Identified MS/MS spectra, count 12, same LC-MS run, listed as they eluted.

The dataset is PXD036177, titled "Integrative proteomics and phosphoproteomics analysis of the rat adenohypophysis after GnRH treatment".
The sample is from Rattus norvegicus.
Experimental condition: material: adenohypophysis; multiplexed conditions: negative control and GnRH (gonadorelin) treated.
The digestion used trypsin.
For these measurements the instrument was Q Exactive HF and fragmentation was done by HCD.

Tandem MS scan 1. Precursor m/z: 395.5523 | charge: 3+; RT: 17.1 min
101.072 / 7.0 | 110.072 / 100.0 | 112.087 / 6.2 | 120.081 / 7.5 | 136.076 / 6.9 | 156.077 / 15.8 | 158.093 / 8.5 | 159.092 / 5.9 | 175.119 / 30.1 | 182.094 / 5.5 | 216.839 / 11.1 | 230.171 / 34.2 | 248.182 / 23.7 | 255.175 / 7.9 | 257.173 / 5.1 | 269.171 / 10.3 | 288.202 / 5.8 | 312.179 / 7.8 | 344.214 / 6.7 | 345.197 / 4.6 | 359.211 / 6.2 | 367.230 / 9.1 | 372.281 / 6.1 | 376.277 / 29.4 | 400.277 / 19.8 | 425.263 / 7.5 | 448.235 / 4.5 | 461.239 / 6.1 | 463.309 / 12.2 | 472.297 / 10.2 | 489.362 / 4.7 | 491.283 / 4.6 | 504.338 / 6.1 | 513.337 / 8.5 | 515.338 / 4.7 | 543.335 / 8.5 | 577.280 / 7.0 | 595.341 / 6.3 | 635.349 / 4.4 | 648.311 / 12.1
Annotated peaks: 175.119 is y1, 288.202 is y2, 448.235 is y3, 577.280 is y4, 648.311 is y5, 400.277 is b2, 269.171 is b3 2+, 158.093 is y1-NH3, 372.281 is a2, 110.072 is imm(H), 112.087 is imm(R-NH3), 230.171 is tag ion
Call: [+229.1629]-GLHAEC[+57.0215]LR - 0.99

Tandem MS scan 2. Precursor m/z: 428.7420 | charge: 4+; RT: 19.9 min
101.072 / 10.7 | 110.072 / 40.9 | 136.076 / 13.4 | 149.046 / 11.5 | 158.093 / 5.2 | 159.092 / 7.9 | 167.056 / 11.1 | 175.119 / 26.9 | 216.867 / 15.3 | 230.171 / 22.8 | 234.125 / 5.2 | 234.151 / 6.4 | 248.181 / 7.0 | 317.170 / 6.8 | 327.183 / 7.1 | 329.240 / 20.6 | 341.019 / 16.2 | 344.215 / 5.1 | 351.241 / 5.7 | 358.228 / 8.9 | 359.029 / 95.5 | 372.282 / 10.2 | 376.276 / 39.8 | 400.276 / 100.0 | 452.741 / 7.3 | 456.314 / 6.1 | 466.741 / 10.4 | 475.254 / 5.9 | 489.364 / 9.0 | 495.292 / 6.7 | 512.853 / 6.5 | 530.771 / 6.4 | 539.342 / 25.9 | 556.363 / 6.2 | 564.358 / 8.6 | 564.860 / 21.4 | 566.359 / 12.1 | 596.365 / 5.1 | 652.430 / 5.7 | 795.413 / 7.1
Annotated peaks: 376.276 is y1, 539.342 is y2, 652.430 is y3, 358.228 is b1, 495.292 is b2, 795.413 is b4, 466.741 is b5 2+, 530.771 is b6 2+, 101.072 is imm(Q), 110.072 is imm(H), 136.076 is imm(Y), 159.092 is imm(W), 230.171 is tag ion
Call: [+229.1629]-QHWNHQLYK[+229.1629] - 0.99

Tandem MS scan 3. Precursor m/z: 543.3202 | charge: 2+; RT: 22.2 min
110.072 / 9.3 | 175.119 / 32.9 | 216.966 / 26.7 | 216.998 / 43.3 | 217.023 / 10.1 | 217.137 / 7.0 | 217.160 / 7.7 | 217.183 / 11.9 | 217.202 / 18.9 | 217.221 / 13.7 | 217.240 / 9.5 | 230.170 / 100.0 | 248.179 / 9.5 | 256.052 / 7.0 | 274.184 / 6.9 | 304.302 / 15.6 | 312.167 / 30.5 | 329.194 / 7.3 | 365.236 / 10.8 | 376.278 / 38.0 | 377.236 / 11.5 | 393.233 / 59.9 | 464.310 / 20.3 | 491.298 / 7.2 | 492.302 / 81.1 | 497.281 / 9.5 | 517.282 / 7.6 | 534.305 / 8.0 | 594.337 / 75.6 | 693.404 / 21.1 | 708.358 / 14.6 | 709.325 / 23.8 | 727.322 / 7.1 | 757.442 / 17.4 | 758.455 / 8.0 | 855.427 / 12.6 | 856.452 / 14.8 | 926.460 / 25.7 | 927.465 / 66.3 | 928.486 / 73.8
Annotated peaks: 175.119 is y1, 329.194 is y3, 497.281 is y5, 594.337 is y6, 693.404 is y7, 393.233 is b1, 492.302 is b2, 757.442 is b5, 312.167 is y3-NH3, 365.236 is a1, 464.310 is a2, 230.170 is tag ion
Call: [+229.1629]-YVPPAPGR - 0.99

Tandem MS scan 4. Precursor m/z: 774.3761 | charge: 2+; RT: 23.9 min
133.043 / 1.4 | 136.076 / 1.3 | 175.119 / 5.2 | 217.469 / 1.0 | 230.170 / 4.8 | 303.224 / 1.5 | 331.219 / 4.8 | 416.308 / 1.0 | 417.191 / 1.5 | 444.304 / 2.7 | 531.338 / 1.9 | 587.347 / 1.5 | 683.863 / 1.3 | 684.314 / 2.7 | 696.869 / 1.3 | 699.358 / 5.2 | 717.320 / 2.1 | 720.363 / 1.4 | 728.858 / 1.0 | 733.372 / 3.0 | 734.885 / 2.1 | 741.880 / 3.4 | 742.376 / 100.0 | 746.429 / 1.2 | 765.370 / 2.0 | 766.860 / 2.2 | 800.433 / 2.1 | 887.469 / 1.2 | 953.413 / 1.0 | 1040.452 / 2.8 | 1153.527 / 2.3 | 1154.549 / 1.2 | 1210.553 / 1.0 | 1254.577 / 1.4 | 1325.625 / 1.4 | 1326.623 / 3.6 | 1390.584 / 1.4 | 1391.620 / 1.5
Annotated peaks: 175.119 is y1, 684.314 is y5, 331.219 is b1, 444.304 is b2, 531.338 is b3, 417.191 is y3-NH3, 953.413 is y8-CH4SO, 1040.452 is y9-CH4SO, 1153.527 is y10-CH4SO, 800.433 is b6-CH4SO, 887.469 is b7-CH4SO, 303.224 is a1, 416.308 is a2, 742.376 is precursor-CH4SO 2+, 765.370 is precursor-H2O 2+, 133.043 is imm(C(cam)), 136.076 is imm(Y), 230.170 is tag ion
Call: [+229.1629]-TLSGM[+15.9949]ESYC[+57.0215]VR - 0.90

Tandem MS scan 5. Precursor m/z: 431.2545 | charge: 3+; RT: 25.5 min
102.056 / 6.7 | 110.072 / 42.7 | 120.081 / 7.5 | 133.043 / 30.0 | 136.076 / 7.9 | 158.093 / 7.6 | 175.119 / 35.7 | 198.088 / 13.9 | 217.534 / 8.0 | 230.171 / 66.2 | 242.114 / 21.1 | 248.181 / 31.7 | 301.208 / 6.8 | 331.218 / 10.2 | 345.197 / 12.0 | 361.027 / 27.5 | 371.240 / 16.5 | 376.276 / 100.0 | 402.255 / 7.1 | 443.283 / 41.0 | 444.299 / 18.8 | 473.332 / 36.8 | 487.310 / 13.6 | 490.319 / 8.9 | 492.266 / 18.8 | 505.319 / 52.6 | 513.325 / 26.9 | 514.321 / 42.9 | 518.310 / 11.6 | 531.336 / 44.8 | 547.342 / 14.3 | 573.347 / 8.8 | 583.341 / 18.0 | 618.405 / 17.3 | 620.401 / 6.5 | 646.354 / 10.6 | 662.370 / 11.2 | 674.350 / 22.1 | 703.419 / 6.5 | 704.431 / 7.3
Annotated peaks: 376.276 is y1, 505.319 is y2, 618.405 is y3, 301.208 is b1, 443.283 is b3, 514.321 is b4, 674.350 is b5, 487.310 is y2-H2O, 646.354 is a5, 102.056 is imm(E), 133.043 is imm(C(cam)), 230.171 is tag ion
Call: [+229.1629]-AAAAC[+57.0215]LEK[+229.1629] - 0.99

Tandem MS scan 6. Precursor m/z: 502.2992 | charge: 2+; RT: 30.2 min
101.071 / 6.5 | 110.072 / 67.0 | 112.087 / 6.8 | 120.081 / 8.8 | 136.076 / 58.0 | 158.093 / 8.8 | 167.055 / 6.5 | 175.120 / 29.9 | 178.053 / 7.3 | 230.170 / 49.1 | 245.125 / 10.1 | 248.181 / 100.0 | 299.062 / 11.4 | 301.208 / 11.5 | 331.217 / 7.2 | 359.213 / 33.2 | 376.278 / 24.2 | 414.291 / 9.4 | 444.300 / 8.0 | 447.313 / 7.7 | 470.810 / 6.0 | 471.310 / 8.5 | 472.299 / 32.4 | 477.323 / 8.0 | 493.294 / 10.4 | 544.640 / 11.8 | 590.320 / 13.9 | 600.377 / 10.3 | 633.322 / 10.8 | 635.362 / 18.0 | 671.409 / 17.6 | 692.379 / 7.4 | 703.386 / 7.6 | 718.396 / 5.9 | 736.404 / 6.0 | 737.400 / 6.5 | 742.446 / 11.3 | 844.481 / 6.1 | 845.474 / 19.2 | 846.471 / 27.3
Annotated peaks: 175.120 is y1, 703.386 is y6, 301.208 is b1, 414.291 is b2, 600.377 is b3, 671.409 is b4, 742.446 is b5, 158.093 is y1-NH3, 245.125 is y2-NH3, 493.294 is precursor-H2O 2+, 112.087 is imm(R-NH3), 230.170 is tag ion
Call: [+229.1629]-ALWAASR - 0.99

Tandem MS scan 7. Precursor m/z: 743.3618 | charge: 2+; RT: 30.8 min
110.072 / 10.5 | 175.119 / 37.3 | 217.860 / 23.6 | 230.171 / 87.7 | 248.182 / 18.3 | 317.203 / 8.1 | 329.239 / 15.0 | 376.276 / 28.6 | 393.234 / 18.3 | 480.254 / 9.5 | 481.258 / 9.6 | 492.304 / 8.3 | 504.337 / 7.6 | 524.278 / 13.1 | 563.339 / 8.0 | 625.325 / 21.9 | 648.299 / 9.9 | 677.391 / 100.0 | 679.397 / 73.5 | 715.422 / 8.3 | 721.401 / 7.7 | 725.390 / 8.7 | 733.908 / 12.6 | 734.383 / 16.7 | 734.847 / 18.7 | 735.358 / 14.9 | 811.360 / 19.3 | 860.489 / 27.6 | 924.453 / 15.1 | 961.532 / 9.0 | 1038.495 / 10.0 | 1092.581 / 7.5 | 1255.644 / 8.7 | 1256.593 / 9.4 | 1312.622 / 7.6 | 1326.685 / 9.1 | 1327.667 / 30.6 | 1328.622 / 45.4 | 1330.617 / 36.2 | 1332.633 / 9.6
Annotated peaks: 175.119 is y1, 648.299 is b4, 811.360 is b5, 924.453 is b6, 1038.495 is b7, 734.847 is precursor-NH3 2+, 230.171 is tag ion
Call: [+229.1629]-GNC[+57.0215]SYLNC[+57.0215]LR - 0.90

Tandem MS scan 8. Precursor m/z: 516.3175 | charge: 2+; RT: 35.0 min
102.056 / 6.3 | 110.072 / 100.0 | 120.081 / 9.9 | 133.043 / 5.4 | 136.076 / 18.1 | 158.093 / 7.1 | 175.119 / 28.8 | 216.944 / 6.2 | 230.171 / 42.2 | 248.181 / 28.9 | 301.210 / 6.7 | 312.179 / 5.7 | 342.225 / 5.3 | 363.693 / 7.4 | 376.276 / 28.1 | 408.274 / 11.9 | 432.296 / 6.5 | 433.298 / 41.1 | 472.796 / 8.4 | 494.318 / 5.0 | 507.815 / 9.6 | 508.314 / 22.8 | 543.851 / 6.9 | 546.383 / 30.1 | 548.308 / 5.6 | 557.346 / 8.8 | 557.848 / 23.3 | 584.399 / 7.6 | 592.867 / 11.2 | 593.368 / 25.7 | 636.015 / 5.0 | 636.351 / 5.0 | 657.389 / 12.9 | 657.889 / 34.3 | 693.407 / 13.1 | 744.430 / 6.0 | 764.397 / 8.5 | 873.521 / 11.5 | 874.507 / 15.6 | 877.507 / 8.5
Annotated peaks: 175.119 is y1, 301.210 is b1, 584.399 is b4, 744.430 is b5, 158.093 is y1-NH3, 133.043 is imm(C(cam)), 230.171 is tag ion
Call: [+229.1629]-AVLAC[+57.0215]LR - 0.90

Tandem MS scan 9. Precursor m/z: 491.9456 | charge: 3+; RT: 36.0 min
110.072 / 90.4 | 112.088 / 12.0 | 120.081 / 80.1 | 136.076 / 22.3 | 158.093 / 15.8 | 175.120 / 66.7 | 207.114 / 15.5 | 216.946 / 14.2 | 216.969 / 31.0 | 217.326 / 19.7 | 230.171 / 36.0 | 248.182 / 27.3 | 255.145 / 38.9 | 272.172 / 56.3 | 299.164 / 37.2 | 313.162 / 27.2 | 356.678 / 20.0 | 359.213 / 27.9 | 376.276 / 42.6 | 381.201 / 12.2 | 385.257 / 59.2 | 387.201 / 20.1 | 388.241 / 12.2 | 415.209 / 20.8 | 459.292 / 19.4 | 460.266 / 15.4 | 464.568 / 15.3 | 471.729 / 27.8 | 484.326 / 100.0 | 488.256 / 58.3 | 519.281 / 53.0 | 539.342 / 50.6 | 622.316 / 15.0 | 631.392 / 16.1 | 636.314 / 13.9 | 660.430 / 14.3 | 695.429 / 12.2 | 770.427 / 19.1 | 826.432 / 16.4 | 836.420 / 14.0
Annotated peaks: 376.276 is y1, 539.342 is y2, 695.429 is y4, 388.241 is b2, 519.281 is b3, 836.420 is b6, 136.076 is imm(Y), 230.171 is tag ion
Call: [+229.1629]-SAMPYGVYK[+229.1629] - 0.99

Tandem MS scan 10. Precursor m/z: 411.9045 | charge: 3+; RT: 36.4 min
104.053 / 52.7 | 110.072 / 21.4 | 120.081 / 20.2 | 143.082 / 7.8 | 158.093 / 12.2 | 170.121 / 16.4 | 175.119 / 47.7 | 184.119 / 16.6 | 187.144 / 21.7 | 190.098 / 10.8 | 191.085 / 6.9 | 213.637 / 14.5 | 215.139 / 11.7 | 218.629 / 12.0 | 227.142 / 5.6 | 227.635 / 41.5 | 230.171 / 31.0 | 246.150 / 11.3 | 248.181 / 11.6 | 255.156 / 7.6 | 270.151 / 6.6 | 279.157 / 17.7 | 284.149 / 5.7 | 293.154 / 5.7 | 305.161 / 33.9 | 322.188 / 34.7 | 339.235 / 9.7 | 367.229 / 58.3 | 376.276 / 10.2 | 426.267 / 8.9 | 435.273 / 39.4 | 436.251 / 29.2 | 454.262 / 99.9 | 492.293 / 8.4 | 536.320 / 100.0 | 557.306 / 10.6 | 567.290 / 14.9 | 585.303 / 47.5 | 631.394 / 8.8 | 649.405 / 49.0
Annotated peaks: 175.119 is y1, 322.188 is y2, 435.273 is y3, 536.320 is y4, 649.405 is y5, 367.229 is b1, 184.119 is b1 2+, 454.262 is b2, 227.635 is b2 2+, 585.303 is b3, 293.154 is b3 2+, 158.093 is y1-NH3, 305.161 is y2-NH3, 631.394 is y5-H2O, 436.251 is b2-H2O, 218.629 is b2-H2O 2+, 567.290 is b3-H2O, 284.149 is b3-H2O 2+, 339.235 is a1, 426.267 is a2, 557.306 is a3, 187.144 is LT-CO internal, 215.139 is LT internal, 104.053 is imm(M), 110.072 is imm(H), 120.081 is imm(F), 230.171 is tag ion
Call: [+229.1629]-HSMLTIFR - 0.99

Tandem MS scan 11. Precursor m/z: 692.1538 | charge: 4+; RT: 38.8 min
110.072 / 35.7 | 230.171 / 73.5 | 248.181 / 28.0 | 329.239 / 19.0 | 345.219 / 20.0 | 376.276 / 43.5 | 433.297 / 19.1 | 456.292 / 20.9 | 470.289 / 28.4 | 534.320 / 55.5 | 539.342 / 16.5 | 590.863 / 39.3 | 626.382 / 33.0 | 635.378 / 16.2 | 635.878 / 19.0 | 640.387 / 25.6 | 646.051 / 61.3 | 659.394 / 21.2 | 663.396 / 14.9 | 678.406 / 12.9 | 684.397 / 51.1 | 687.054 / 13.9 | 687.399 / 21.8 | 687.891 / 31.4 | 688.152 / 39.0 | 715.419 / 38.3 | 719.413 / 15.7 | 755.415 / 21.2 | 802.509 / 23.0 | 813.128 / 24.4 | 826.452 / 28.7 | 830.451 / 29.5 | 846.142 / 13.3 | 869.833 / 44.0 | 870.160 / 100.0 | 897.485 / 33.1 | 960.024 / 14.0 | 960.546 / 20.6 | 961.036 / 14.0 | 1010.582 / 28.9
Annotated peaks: 376.276 is y1, 433.297 is y2, 646.051 is y10 3+, 684.397 is y11 3+, 813.128 is y15 3+, 329.239 is b1, 715.419 is b5, 830.451 is b6, 635.878 is b8-H2O 2+, 687.891 is precursor-NH3 4+, 230.171 is tag ion
Call: [+229.1629]-VLSADDK[+229.1629]TNIK[+229.1629]NC[+57.0215]WGK[+229.1629] - 0.90

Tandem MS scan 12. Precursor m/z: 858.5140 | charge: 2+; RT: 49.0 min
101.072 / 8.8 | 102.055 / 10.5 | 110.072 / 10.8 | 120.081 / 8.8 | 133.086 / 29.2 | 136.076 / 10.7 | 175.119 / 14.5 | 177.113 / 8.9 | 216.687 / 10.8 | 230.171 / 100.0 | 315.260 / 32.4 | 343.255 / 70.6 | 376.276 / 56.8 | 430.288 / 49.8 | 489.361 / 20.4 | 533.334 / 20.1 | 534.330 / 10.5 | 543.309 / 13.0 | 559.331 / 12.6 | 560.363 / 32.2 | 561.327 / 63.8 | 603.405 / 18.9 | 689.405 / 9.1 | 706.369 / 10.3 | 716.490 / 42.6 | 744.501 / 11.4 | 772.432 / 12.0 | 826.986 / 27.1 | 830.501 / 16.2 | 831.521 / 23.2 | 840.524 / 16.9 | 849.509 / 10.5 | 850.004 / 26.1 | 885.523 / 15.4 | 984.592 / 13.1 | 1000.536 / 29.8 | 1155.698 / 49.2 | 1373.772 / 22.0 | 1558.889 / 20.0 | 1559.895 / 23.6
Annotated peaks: 376.276 is y1, 489.361 is y2, 603.405 is y3, 716.490 is y4, 831.521 is y5, 1155.698 is y8, 1373.772 is y10, 343.255 is b1, 430.288 is b2, 561.327 is b3, 772.432 is b5, 1000.536 is b7, 315.260 is a1, 533.334 is a3, 849.509 is precursor-H2O 2+, 850.004 is precursor-NH3 2+, 230.171 is tag ion
Call: [+229.1629]-ISMPNIDLNLK[+229.1629] - 0.99